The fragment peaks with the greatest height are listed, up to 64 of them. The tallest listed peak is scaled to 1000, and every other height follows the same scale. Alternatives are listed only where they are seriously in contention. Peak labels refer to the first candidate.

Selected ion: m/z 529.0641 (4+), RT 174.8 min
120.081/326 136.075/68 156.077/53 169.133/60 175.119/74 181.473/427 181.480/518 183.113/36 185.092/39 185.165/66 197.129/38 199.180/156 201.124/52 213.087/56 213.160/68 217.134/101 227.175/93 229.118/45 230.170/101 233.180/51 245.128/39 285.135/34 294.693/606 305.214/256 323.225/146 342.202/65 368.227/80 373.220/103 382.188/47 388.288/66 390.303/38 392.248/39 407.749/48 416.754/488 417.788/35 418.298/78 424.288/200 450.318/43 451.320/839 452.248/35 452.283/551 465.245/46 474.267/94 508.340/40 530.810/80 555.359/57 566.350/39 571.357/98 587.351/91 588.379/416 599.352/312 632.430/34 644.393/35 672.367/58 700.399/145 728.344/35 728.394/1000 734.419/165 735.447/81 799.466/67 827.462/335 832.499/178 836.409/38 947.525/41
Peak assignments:
| m/z | ion |
|---|---|
| 120.081 | imm F |
| 185.092 | int DP-CO |
| 185.165 | int VI-CO |
| 199.180 | int IL-CO |
| 201.124 | int EV-CO |
| 213.087 | int DP |
| 213.160 | int VI |
| 217.134 | int PF-CO |
| 227.175 | int IL |
| 229.118 | int EV |
| 245.128 | int PF |
| 285.135 | int FH |
| 294.693 | y2²⁺ |
| 305.214 | tag ion |
| 342.202 | int EVI |
| 368.227 | y3²⁺ |
| 382.188 | int PFH |
| 416.754 | y4²⁺ |
| 424.288 | a1 |
| 451.320 | y1 |
| 452.283 | b1 |
| 474.267 | y5²⁺ |
| 530.810 | y6²⁺ |
| 571.357 | a2 |
| 587.351 | y7²⁺ |
| 588.379 | y2 |
| 599.352 | b2 |
| 700.399 | a3 |
| 728.394 | b3 |
| 735.447 | y3 |
| 799.466 | a4 |
| 827.462 | b4 |
| 832.499 | y4 |
| 947.525 | y5 |
Candidates, best first:
1. (tmtpro)-FFEVILIDPFHK(tmtpro) (secure, 99%)
PTMs: a TMTpro tag on the N-terminus and a TMTpro tag on K12; Formula: C92[13C]14H159N17[15N]4O23; Error: +0.2 ppm; Matched intensity: 73%; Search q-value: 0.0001; Source protein: Large ribosomal subunit protein eL15 (RPL15, P61313); Protein positions: 129-140; Measured neutral mass: 2112.227 Da

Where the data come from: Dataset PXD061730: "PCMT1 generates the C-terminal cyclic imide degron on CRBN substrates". Species in the dataset: Homo sapiens and Mus musculus. Sample conditions: run type: fraction series; material: hippocampus; tmt channels: wild type and Crbn knockout mice (4 each); fraction: 14. The peptides result from digestion with trypsin. Data were collected with HCD fragmentation on Orbitrap Eclipse.